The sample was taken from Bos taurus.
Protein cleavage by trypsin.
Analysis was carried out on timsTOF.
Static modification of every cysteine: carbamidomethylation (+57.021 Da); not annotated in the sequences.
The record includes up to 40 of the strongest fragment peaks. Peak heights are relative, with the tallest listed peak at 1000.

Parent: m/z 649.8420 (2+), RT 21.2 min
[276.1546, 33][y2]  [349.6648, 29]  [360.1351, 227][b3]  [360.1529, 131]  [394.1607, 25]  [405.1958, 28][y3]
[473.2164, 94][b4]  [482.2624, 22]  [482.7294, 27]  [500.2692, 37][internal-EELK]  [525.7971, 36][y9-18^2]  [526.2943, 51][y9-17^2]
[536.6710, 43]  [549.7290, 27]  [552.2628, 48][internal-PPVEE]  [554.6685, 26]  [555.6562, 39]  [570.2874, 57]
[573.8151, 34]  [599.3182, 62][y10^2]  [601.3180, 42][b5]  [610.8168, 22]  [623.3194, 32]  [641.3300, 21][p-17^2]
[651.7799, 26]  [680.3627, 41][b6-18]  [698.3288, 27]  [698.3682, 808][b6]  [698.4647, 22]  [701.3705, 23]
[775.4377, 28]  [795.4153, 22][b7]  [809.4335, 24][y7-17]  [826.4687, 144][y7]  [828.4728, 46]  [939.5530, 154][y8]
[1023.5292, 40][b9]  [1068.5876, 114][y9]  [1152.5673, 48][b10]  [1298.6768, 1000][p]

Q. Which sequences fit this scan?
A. TEELKPPVEEK
Match confidence: 99%
Competing matches: none in contention